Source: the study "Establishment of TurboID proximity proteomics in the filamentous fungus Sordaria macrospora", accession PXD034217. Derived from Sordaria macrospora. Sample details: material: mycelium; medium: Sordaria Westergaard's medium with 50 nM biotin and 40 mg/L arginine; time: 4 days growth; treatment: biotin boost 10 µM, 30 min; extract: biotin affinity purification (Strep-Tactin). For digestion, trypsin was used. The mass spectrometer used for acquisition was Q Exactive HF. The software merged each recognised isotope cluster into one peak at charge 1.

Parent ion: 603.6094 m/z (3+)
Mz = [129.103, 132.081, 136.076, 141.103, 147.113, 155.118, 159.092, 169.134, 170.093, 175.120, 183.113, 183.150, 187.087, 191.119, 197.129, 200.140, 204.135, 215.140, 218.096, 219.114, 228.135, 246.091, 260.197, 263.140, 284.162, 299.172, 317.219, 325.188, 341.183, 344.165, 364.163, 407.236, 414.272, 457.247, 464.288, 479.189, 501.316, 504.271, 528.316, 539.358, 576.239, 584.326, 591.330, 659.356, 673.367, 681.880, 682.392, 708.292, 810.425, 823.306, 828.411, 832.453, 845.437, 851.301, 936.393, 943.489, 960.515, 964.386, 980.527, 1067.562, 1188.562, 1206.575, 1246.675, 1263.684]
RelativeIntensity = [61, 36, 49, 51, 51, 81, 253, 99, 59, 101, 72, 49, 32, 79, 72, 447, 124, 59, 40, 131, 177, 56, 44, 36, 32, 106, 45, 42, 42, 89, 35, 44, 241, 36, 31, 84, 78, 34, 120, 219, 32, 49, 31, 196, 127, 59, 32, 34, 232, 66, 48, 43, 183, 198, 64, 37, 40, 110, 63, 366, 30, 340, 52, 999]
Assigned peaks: 147.113 is y1, 204.135 is y2, 317.219 is y3, 414.272 is y4, 528.316 is y5, 659.356 is y6, 845.437 is y7, 479.189 is b4, 576.239 is b5, 851.301 is b7, 964.386 is b8, 129.103 is y1-18, 828.411 is y7-17, 823.306 is a7, 936.393 is a8, 325.188 is int(NPI), 364.163 is int(PEH), 159.092 is imm(W)
ID: DPEHPDC[+57.0215]IWMNPIGK (high)
Monoisotopic mass: 1807.8022 Da
Error: +2.3 ppm
Share of listed intensity explained: 28%
Bond coverage: 10 of 14
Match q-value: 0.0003
Protein match: Class II aldolase/adducin N-terminal domain-containing protein (SMACR_03147, A0A8S8ZY27)
Location: 109-123
Taxon: Sordaria macrospora